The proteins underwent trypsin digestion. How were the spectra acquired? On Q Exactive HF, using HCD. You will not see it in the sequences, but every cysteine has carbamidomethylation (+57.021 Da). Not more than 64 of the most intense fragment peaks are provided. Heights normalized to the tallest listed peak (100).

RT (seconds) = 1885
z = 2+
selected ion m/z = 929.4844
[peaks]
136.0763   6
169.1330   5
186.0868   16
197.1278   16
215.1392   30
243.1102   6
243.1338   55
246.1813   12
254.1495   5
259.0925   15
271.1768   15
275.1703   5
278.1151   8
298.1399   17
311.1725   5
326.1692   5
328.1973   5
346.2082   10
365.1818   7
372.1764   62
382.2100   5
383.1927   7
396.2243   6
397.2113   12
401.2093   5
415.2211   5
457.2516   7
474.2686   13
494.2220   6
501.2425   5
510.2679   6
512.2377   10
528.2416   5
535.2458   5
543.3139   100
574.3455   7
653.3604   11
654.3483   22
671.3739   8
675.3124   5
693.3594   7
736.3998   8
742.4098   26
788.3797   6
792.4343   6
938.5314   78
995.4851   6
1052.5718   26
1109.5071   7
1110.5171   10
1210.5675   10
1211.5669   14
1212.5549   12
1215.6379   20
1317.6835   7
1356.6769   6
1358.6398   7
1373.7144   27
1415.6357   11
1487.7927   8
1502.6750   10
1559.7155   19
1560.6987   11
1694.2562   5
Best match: IEEIGTYNPVAQPAEVK
Conf.: 99%
Next best: none found
Intensity explained: 65%
Backbone bonds with an ion: 10 of 16
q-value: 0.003
Specificity: one end was not made by the enzyme
Peak annotations: y5 543.3139 | y9 938.5314 | b3 372.1764 | b2 243.1338 | a2 215.1392 | y13 1373.7144 | y7 742.4098 | y10 1052.5718 | y6-NH3 654.3483 | y11 1215.6379 | internal PAE 298.1399 | internal PV 197.1278 | internal EE 259.0925 | y2 246.1813 | internal PAEV 397.2113 | y6-H2O 653.3604 | y6 671.3739 | internal YN 278.1151 | internal PVAQ 396.2243 | y13-NH3 1356.6769 | b7-H2O 788.3797 | imm. Y 136.0763 | internal NPV 311.1725 | internal NPVA 382.2100 | internal PV-CO 169.1330